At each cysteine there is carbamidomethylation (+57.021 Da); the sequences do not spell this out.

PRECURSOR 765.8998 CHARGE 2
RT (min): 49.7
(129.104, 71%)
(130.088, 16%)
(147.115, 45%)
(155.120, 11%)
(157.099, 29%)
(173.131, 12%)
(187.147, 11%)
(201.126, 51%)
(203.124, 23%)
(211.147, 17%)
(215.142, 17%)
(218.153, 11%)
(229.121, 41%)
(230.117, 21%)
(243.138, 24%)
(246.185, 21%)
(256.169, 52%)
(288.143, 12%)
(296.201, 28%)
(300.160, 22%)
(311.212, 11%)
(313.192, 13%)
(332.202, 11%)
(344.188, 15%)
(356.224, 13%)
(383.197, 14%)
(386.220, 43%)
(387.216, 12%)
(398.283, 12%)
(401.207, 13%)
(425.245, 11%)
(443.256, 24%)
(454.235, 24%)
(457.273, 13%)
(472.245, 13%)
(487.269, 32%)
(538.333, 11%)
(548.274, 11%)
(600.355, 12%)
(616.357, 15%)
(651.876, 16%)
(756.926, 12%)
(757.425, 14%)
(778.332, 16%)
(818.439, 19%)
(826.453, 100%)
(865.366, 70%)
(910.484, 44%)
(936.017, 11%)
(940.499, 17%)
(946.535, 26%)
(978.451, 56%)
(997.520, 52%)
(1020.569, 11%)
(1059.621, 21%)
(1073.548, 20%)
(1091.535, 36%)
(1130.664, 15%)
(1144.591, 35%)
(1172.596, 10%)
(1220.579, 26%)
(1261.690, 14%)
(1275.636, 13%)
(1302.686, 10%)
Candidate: VGVMFGNPEITPGGR, near certain, 99%
Theoretical neutral mass: 1529.7660 Da
Precursor error: +12.4 ppm
Explained intensity: 34%
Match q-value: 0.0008
Precursor neutral mass: 1529.785 Da
Fragment annotation:
(129.104, 71%) (a2)
(130.088, 16%) (unassigned)
(147.115, 45%) (unassigned)
(155.120, 11%) (unassigned)
(157.099, 29%) (b2)
(173.131, 12%) (unassigned)
(187.147, 11%) (unassigned)
(201.126, 51%) (unassigned)
(203.124, 23%) (unassigned)
(211.147, 17%) (unassigned)
(215.142, 17%) (unassigned)
(218.153, 11%) (unassigned)
(229.121, 41%) (unassigned)
(230.117, 21%) (unassigned)
(243.138, 24%) (unassigned)
(246.185, 21%) (unassigned)
(256.169, 52%) (b3)
(288.143, 12%) (internal GVM)
(296.201, 28%) (unassigned)
(300.160, 22%) (unassigned)
(311.212, 11%) (unassigned)
(313.192, 13%) (unassigned)
(332.202, 11%) (unassigned)
(344.188, 15%) (internal EIT)
(356.224, 13%) (unassigned)
(383.197, 14%) (unassigned)
(386.220, 43%) (y4)
(387.216, 12%) (b4)
(398.283, 12%) (unassigned)
(401.207, 13%) (unassigned)
(425.245, 11%) (unassigned)
(443.256, 24%) (unassigned)
(454.235, 24%) (internal NPEI)
(457.273, 13%) (unassigned)
(472.245, 13%) (unassigned)
(487.269, 32%) (y5)
(538.333, 11%) (unassigned)
(548.274, 11%) (unassigned)
(600.355, 12%) (y6)
(616.357, 15%) (unassigned)
(651.876, 16%) (unassigned)
(756.926, 12%) (unassigned)
(757.425, 14%) (unassigned)
(778.332, 16%) (unassigned)
(818.439, 19%) (unassigned)
(826.453, 100%) (y8)
(865.366, 70%) (unassigned)
(910.484, 44%) (unassigned)
(936.017, 11%) (unassigned)
(940.499, 17%) (y9)
(946.535, 26%) (unassigned)
(978.451, 56%) (unassigned)
(997.520, 52%) (y10)
(1020.569, 11%) (unassigned)
(1059.621, 21%) (unassigned)
(1073.548, 20%) (unassigned)
(1091.535, 36%) (unassigned)
(1130.664, 15%) (unassigned)
(1144.591, 35%) (y11)
(1172.596, 10%) (unassigned)
(1220.579, 26%) (unassigned)
(1261.690, 14%) (unassigned)
(1275.636, 13%) (y12)
(1302.686, 10%) (unassigned)
Likely interfering peptide: DLATALKENSELVK (2+), giving y1 (147.115), b2 (229.121), y2 (246.185), b3 (300.160), b4 (401.207), b5 (472.245), y7 (818.439), y8 (946.535), y9 (1059.621), y10 (1130.664), b11 (1172.596)

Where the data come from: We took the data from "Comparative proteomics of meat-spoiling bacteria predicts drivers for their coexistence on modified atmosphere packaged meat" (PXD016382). The enzyme used for digestion was trypsin. These are HCD spectra acquired on Q Exactive HF-X.